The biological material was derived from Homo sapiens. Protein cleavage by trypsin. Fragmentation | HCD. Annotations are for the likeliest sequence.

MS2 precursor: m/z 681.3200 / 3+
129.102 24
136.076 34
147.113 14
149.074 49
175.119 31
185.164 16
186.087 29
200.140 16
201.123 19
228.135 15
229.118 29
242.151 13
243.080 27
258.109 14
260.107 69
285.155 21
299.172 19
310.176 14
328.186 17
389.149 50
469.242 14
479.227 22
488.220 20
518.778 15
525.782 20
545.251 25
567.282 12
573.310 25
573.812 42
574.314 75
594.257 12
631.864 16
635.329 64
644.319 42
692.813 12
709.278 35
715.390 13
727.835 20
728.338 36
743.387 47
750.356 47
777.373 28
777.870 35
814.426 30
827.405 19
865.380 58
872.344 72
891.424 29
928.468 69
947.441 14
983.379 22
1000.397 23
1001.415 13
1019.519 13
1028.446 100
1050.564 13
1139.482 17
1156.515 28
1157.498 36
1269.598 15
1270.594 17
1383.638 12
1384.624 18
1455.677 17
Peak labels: [(1028.45, "y(9)"), (260.11, "b(2)"), (635.33, "y(6)"), (865.38, "y(8)"), (389.15, "b(3)"), (750.36, "y(7)"), (728.34, "y(13)++"), (777.87, "y(14)++"), (136.08, "immonium Y"), (175.12, "y(1)"), (1156.52, "y(10)"), (243.08, "b(2)-NH3"), (488.22, "b(4)"), (827.41, "y(15)++"), (1384.62, "y(12)"), (1455.68, "y(13)"), (1139.48, "y(10)-NH3"), (328.19, "EVV internal"), (1270.59, "y(11) 13C"), (1269.60, "y(11)"), (947.44, "y(17)-NH3++"), (310.18, "EVV-H2O internal"), (692.81, "y(12)++")]
Call: MQEVVAN[Deamidated]LQYDDGSGMKR (possible) or MQEVVANLQ[Deamidated]YDDGSGMKR (possible)
Too few site-determining ions to place the modification firmly.
Protein match: DNA damage-binding protein 1 (DDB1, Q16531)
Measured neutral mass: 2040.938 Da